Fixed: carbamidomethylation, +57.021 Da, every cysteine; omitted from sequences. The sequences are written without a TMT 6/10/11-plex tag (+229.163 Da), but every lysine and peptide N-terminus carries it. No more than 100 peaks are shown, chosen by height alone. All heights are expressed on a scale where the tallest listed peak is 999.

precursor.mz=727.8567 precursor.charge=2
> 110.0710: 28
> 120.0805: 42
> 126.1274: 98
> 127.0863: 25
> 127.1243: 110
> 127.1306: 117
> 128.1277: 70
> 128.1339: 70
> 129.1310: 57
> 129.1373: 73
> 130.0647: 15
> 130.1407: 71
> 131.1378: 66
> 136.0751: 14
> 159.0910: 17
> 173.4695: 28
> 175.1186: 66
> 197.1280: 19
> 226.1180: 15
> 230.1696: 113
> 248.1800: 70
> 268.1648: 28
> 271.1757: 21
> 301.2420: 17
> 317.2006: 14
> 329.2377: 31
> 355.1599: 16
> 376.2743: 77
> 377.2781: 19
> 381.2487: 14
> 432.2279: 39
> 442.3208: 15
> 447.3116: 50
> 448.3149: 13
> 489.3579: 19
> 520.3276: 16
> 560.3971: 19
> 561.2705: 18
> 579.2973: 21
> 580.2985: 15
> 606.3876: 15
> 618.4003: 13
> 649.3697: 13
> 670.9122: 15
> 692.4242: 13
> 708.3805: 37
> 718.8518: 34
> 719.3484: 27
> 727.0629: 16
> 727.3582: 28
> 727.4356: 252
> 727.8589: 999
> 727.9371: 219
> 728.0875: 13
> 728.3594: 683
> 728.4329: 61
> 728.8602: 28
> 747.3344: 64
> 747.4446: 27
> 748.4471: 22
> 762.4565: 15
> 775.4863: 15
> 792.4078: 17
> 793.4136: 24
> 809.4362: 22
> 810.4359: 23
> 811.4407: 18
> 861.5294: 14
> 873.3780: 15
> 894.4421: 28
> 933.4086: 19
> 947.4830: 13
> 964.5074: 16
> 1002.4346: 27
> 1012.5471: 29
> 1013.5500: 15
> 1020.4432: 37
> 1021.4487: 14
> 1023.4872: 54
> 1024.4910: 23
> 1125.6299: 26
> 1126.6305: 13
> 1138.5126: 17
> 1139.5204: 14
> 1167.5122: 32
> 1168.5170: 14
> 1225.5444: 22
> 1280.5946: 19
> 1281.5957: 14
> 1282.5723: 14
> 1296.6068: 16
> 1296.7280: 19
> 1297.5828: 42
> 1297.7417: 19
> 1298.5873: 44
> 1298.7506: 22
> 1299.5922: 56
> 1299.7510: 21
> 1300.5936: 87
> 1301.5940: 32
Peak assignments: 727.8589: p++ | 728.3594: p++ isotope | 127.1306: reporter | 230.1696: cleaved tag | 127.1243: reporter | 126.1274: reporter | 129.1373: reporter | 130.1407: reporter | 128.1277: reporter | 128.1339: reporter | 175.1186: y1 | 131.1378: reporter | 747.3344: b5 | 129.1310: reporter | 1023.4872: y8 | 120.0805: imm F | 432.2279: b2 | 708.3805: y5 | 1020.4432: b7 | 718.8518: p-H2O++ | 1167.5122: b8 | 728.8602: p++ 2nd isotope | 894.4421: y7 | 1002.4346: b7-H2O | 719.3484: p-H2O++ isotope | 1024.4910: y8 isotope | 271.1757: y2-NH3 | 933.4086: b6 | 1280.5946: b9 | 561.2705: b3 | 1138.5126: y9 | 159.0910: imm W | 1139.5204: a8 | 1021.4487: b7 isotope | 317.2006: b1 | 1281.5957: b9 isotope | 1168.5170: b8 isotope
ID: SDEGEWSFLR
Probability: 0.99
Modifications: only the fixed ones
Elemental formula: C62[13C]4H96N15[15N]O21
Error: -3.6 ppm
Explained intensity: 62%
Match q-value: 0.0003
Organism: Chaetomium thermophilum
Neutral mass: 1453.699 Da
Residues whose order the peaks leave open: G4-E5

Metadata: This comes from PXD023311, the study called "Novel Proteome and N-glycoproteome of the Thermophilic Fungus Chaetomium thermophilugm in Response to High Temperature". The specimen is from Thermochaetoides thermophila. The peptides result from digestion with trypsin. Acquired on Q Exactive Plus with HCD.